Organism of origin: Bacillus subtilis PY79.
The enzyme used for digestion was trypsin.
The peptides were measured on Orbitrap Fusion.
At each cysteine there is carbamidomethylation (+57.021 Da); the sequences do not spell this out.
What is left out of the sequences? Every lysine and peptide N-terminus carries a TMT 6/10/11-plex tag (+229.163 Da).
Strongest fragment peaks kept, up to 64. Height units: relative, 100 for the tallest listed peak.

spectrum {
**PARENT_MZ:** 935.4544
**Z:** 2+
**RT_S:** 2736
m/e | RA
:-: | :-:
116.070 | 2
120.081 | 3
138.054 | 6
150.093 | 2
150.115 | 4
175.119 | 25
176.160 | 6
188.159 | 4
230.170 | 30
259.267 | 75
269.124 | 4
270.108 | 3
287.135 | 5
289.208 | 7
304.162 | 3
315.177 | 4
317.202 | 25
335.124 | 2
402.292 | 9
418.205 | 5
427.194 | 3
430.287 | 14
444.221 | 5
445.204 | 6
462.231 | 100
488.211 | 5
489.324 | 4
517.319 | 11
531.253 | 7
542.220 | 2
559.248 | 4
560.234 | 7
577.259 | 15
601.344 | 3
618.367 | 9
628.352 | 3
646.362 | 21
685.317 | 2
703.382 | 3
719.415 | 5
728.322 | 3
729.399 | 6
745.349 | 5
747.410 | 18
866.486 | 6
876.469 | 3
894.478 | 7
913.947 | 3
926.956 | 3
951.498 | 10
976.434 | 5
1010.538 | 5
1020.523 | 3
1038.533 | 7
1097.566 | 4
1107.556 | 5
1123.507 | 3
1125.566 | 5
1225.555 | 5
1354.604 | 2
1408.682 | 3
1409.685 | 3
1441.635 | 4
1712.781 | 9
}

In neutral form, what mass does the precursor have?
With 1.00728 as the proton mass, (m/z − 1.00728) × 2 = 1868.894 Da.

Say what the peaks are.
| m/z | ion |
|---|---|
| 175.119 | y1 |
| 304.162 | y2 |
| 462.231 | y4 |
| 577.259 | y5 |
| 745.349 | y7 |
| 976.434 | y10 |
| 1123.507 | y11 |
| 317.202 | b1 |
| 430.287 | b2 |
| 517.319 | b3 |
| 646.362 | b4 |
| 747.410 | b5 |
| 894.478 | b6 |
| 951.498 | b7 |
| 1038.533 | b8 |
| 1125.566 | b9 |
| 1408.682 | b12 |
| 287.135 | y2-NH3 |
| 444.221 | y4-H2O |
| 445.204 | y4-NH3 |
| 559.248 | y5-H2O |
| 560.234 | y5-NH3 |
| 728.322 | y7-NH3 |
| 628.352 | b4-H2O |
| 729.399 | b5-H2O |
| 876.469 | b6-H2O |
| 1020.523 | b8-H2O |
| 1107.556 | b9-H2O |
| 289.208 | a1 |
| 402.292 | a2 |
| 489.324 | a3 |
| 618.367 | a4 |
| 719.415 | a5 |
| 866.486 | a6 |
| 1010.538 | a8 |
| 1097.566 | a9 |
| 120.081 | imm. F |
| 230.170 | cleaved tag |
| 1409.685 | b12 13C |

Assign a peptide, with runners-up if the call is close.
- SLSETFGSSPAN[Deamidated]GTER (99%)